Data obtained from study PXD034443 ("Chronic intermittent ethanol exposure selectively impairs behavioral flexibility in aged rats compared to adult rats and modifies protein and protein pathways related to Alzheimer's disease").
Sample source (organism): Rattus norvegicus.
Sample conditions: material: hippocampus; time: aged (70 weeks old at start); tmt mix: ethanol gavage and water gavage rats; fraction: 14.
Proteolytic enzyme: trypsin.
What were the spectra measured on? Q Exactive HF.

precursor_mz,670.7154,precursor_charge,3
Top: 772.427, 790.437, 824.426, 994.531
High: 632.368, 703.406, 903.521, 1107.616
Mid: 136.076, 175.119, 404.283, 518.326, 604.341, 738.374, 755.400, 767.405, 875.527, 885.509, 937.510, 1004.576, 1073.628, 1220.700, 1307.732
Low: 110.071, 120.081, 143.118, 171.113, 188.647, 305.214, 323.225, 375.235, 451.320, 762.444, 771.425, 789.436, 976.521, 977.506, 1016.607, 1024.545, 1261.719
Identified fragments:
136.08 imm Y
143.12 int(IG-CO)
171.11 int(IG)
175.12 y1
305.21 whole tag
375.24 y3
404.28 b1
518.33 b2
604.34 y5
632.37 b3
703.41 b4
762.44 a5
767.41 y6
772.43 b5-H2O
790.44 b5
824.43 y7
875.53 a6
885.51 b6-H2O
903.52 b6
937.51 y8
976.52 y9-H2O
977.51 y9-NH3
994.53 y9
1016.61 b7
1073.63 b8
1107.62 y10
1220.70 y11
1307.73 y12
Putative IDs:
1. [+304.2071]-VNNASLIGLGYTQSLR	almost certain, 99%
Chemical formula: C82[13C]7H149N23[15N]2O27
Precursor mass error: +0.7 ppm
Backbone bonds with an ion: 13 of 15
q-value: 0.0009
Species: Rattus norvegicus
Precursor neutral mass: 2009.124 Da